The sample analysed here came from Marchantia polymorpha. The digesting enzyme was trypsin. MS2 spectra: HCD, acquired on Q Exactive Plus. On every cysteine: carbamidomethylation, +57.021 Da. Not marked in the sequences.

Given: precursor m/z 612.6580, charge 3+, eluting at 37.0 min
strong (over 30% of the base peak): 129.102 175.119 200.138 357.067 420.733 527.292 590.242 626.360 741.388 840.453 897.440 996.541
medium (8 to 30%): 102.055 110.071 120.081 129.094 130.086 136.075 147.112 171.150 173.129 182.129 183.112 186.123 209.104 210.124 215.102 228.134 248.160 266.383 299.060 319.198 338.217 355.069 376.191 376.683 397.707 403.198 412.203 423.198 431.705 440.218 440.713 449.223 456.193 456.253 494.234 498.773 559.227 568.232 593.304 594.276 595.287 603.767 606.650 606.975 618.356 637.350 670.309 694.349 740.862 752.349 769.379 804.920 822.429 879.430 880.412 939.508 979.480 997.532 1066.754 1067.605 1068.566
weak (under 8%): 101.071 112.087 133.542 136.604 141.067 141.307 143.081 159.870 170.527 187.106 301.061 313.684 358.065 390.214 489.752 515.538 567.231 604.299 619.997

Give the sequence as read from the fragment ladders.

The precursor's neutral mass is 1834.952 Da, given m/z 612.6580 and charge 3+.

y-ion series, C-terminus onward, starting at 19.018 (water plus a proton):
y1 147.112: +128.094 = K
y2 248.160: +101.048 = T
y3 319.198: +71.038 = A
y4 456.253: +137.055 = H
y5 527.292: +71.039 = A
y6 626.360: +99.068 = V
y7 741.388: +115.028 = D
y8 840.453: +99.065 = V
y9 939.508: +99.055 = V
y10 996.541: +57.033 = G
How far from the last y ion to MH+? 839.42 = residues left unassigned

Starting from a proton (1.007), the b series reads from the N-terminus:
b2 228.134: +227.127 = possibly A + R, or L/I + N, or Q + V (order not shown)
b? 769.379: +541.245 = residues left unassigned
b? 897.440: +128.061 = possibly Q, or A + G (order not shown)

The complement of y 996.541 lies 71.05 from b 769.379: A

Together the steps give [227.127 Da][541.245 Da]AGVVDVAHATK, with each open stretch written as its mass.

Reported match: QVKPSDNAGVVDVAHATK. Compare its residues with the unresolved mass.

QV accounts for the 227.127 gap (calc. 227.127).
KPSDN accounts for the 541.245 gap (calc. 541.250).
Whole peptide: calculated 1834.954 Da, measured 1834.952.

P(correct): 99%
Matched peaks: {"a1": 101.071, "imm. H": 110.071, "y1-H2O": 129.102, "y1-NH3": 130.086, "y1": 147.112, "int(VD-CO)": 187.106, "a2": 200.138, "int(AH)": 209.104, "b2-H2O": 210.124, "int(VD)": 215.102, "b2": 228.134, "y2": 248.160, "y6(2+)": 313.684, "y3": 319.198, "b3-H2O": 338.217, "b7-H2O(2+)": 376.191, "b7-NH3(2+)": 376.683, "b8-NH3(2+)": 412.203, "y8(2+)": 420.733, "int(DVAH)": 423.198, "b9-H2O(2+)": 440.218, "b9-NH3(2+)": 440.713, "b9(2+)": 449.223, "y4": 456.253, "b10-H2O(2+)": 489.752, "y10(2+)": 498.773, "y5": 527.292, "prec-H2O(3+)": 606.650, "prec-NH3(3+)": 606.975, "y6": 626.360, "y15(2+)": 740.862, "y7": 741.388, "b7-NH3": 752.349, "b7": 769.379, "y16(2+)": 804.920, "y8": 840.453, "b9-H2O": 879.430, "b9-NH3": 880.412, "b9": 897.440, "y9": 939.508, "b10-NH3": 979.480, "y10": 996.541}